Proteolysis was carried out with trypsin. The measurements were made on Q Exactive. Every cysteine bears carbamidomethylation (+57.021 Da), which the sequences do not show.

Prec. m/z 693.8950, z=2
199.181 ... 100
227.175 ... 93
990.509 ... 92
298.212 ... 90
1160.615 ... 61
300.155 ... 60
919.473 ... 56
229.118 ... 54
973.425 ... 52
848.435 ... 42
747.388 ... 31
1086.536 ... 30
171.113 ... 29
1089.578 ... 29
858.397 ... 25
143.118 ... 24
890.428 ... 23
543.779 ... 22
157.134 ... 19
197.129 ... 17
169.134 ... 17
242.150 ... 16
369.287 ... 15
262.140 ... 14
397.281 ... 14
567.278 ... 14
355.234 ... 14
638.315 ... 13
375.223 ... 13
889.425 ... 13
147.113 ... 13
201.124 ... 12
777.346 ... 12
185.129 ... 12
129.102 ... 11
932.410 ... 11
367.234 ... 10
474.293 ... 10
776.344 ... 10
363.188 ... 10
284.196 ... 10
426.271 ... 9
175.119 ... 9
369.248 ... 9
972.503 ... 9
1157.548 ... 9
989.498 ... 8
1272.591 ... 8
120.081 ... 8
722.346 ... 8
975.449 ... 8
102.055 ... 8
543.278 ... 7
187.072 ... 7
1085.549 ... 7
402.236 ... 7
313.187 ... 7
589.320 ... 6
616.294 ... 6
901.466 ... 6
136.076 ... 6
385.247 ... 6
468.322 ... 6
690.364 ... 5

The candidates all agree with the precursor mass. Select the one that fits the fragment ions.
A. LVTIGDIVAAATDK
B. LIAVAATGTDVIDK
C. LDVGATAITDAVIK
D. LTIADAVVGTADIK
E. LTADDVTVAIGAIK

B; LIAVAATGTDVIDK.

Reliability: very strong
Fragment annotation: y1 at 147.113; y2 at 262.140; y3 at 375.223; y4 at 474.293; y5 at 589.320; y6 at 690.364; y7 at 747.388; y8 at 848.435; y9 at 919.473; y10 at 990.509; y11 at 1089.578; y12 at 1160.615; b2 at 227.175; b3 at 298.212; b4 at 397.281; b5 at 468.322; y1-H2O at 129.102; y9-H2O at 901.466; y10-H2O at 972.503; a2 at 199.181; a4 at 369.287; internal AV-CO at 143.118; internal IA-CO at 157.134; internal AV at 171.113; internal IA at 185.129; internal ID-CO at 201.124; internal ID at 229.118; internal AVA at 242.150; internal IAV at 284.196; internal AVAA at 313.187; internal IAVA at 355.234